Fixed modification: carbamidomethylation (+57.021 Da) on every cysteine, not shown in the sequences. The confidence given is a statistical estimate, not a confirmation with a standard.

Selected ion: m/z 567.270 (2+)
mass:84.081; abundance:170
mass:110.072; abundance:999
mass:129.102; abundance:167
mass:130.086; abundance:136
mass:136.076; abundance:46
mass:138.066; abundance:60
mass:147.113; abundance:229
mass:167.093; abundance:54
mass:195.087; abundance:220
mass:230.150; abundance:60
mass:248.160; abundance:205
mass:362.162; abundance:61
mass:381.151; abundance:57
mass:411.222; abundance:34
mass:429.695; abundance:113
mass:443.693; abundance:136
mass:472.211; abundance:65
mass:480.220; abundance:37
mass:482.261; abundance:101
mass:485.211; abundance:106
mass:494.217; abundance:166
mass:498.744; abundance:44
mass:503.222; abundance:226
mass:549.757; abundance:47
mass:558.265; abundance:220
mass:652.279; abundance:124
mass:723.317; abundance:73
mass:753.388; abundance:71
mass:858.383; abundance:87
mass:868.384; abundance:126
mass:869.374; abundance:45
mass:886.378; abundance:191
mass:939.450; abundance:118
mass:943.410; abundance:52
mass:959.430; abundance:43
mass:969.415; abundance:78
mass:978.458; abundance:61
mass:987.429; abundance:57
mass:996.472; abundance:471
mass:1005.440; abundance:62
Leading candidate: HGADRDAYTK [secure]
Modified residues: none
Monoisotopic mass: 1132.5261 Da
Protein's organism: Mus musculus
Order not shown by the fragments: A3-D4, R5-D6
Assigned peaks: {"Imm-K-NH3": 84.081, "Imm-H": 110.072, "y(1)-H2O": 129.102, "y(1)-NH3": 130.086, "Imm-Y": 136.076, "y(1)": 147.113, "a(2)": 167.093, "b(2)": 195.087, "y(2)-H2O": 230.150, "y(2)": 248.160, "b(7)^2+": 362.162, "b(4)": 381.151, "y(3)": 411.222, "b(8)^2+": 443.693, "y(4)": 482.261, "b(9)-H2O^2+": 485.211, "b(9)^2+": 494.217, "y(9)^2+": 498.744, "precursor-H2O^2+": 558.265, "b(6)": 652.279, "b(7)": 723.317, "y(6)": 753.388, "a(8)": 858.383, "b(8)": 886.378, "y(8)": 939.450, "a(9)": 959.430, "b(9)-H2O": 969.415, "y(9)-H2O": 978.458, "b(9)": 987.429, "y(9)": 996.472}

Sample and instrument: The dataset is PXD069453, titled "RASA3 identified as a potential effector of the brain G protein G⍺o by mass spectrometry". The biological material was derived from Mus musculus. Conditions of this sample: material: whole brain lysate immunoprecipitate; treatment: anti-Gαo IP, GDP; dose: 100 µM nucleotide; extract: gel plug in-gel tryptic digest. enzyme=trypsin. These are HCD spectra acquired on Q Exactive Plus.